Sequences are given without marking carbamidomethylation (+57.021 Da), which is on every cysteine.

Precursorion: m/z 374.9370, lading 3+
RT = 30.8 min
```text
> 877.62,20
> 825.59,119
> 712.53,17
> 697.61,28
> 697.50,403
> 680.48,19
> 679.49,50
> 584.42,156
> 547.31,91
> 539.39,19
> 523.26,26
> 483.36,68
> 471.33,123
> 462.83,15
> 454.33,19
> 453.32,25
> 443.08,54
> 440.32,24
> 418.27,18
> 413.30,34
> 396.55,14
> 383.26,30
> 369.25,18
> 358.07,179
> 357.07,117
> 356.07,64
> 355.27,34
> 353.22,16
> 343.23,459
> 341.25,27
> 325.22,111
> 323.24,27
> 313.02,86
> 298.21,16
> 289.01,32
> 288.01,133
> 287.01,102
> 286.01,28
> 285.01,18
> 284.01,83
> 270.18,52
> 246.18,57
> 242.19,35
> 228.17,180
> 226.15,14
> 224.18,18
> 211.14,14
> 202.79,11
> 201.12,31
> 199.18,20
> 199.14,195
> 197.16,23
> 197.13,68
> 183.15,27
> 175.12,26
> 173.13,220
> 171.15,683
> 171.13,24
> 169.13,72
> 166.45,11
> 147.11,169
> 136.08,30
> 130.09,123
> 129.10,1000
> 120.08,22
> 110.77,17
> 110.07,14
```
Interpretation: VVVKILKPVK
Chance of being right: 99%
Runners-up: none
Modified residues: none
Molecular formula: C55H103N13O11
Calculated monoisotopic mass: 1121.7900 Da
Error: -0.7 ppm
Explained intensity: 70%
Observed mass: 1121.789 Da
Residues the ladder does not order: none
Peak assignments: [(147.11, "y1"), (246.18, "y2"), (343.23, "y3"), (471.33, "y4"), (584.42, "y5"), (697.50, "y6"), (825.59, "y7"), (413.30, "y7++"), (462.83, "y8++"), (199.14, "b2"), (298.21, "b3"), (539.39, "b5"), (877.62, "b8"), (129.10, "y1-H2O"), (130.09, "y1-NH3"), (228.17, "y2-H2O"), (325.22, "y3-H2O"), (453.32, "y4-H2O"), (680.48, "y6-NH3"), (171.15, "a2"), (169.13, "int PV-CO"), (197.13, "int PV"), (226.15, "int KP"), (242.19, "int KI"), (341.25, "int VKI"), (355.27, "int KIL"), (440.32, "int VVKI"), (483.36, "int KILK")]

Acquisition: Sample source (organism): Homo sapiens. Digestion protease: trypsin. Note that fragmentation was by HCD.